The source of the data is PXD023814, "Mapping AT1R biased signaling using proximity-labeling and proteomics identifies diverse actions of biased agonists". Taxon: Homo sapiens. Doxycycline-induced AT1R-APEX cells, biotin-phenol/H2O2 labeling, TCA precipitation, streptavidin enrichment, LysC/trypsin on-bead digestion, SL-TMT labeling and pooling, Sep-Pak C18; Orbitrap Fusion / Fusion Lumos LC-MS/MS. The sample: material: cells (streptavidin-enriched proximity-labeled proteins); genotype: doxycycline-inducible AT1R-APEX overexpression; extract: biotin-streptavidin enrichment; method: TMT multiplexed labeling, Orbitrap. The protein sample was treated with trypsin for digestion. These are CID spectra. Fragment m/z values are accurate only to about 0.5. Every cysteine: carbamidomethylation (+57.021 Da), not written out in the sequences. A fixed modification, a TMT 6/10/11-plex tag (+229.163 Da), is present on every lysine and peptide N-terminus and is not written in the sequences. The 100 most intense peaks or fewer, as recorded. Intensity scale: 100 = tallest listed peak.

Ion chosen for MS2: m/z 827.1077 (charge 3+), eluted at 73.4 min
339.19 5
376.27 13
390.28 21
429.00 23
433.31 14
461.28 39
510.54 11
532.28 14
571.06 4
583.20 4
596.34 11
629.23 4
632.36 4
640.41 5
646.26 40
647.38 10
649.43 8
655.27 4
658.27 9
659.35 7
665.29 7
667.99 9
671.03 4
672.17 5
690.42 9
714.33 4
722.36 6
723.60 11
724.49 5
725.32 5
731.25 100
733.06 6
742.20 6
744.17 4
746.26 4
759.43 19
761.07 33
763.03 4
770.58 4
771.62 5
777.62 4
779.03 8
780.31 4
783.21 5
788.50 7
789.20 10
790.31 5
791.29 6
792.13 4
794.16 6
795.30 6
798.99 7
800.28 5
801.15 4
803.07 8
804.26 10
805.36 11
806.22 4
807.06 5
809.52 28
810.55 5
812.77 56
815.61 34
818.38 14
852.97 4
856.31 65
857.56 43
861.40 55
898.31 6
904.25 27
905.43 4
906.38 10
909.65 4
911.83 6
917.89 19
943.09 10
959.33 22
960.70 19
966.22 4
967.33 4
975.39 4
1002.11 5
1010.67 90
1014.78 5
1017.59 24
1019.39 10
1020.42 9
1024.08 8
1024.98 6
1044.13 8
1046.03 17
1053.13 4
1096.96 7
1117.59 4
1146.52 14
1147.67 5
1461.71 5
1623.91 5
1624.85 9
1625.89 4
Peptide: GLGNSPGFPLQYYPYYGK
Reliability: confident
Modified residues: only the fixed ones; Formula: C114[13C]8H173N23[15N]2O30; Monoisotopic mass: 2478.2989 Da; Explained intensity: 36%; Backbone bonds with an ion: 9 of 17; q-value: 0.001; Source protein: Sodium/potassium-transporting ATPase subunit beta-1 (ATP1B1, P05026); Protein's organism: Homo sapiens; Observed mass: 2478.301 Da; Peptide ends: one end was not made by the enzyme
Peak assignments:
- y1, 376.27
- y5²⁺, 429.00
- y2, 433.31
- y6²⁺, 510.54
- y3, 596.34
- b11²⁺, 649.43
- b5, 658.27
- b12²⁺, 731.25
- y4, 759.43
- y10²⁺, 761.07
- b13²⁺, 812.77
- y5, 856.31
- b14²⁺, 861.40
- b8, 959.33
- y6, 1019.39
- b16²⁺, 1024.08
- b13, 1623.91